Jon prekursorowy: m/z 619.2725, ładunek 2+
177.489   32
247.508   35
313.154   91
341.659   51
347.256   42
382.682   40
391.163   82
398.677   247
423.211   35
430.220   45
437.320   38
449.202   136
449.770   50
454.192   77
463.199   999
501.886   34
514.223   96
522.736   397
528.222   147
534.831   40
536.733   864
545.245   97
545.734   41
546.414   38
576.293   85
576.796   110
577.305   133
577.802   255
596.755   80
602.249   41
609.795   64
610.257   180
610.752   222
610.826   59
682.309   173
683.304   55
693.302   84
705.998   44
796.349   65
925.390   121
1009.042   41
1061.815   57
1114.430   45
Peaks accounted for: 313.154 = y2 | 693.302 = y5 | 430.220 = b3 | 545.245 = b4 | 682.309 = b5 | 341.659 = b5^2+ | 796.349 = b6 | 398.677 = b6^2+ | 925.390 = b7 | 463.199 = b7^2+ | 536.733 = b8^2+ | 528.222 = b4-NH3 | 454.192 = b7-H2O^2+ | 610.752 = parent-NH3^2+ | 391.163 = int. NEF
Call: RSWDHNEFF [near certain]
Modifications: none | Elemental formula: C57H72N16O16 | Monoisotopic mass: 1236.5312 Da | Error: -0.6 ppm | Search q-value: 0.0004 | Protein match: Lysine-specific histone demethylase 2 (KDM1B, Q8NB78) | Location: 557-565 | Precursor neutral mass: 1236.530 Da | Residues whose order the peaks leave open: R1-W3

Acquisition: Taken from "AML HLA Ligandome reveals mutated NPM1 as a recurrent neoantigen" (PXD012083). Sample from Homo sapiens. Sample details: material: peripheral blood mononuclear cells; clinical group: acute myeloid leukemia; extract: HLA-bound peptides (immunoprecipitation). Protease digestion: not performed. Which fragmentation method? CID.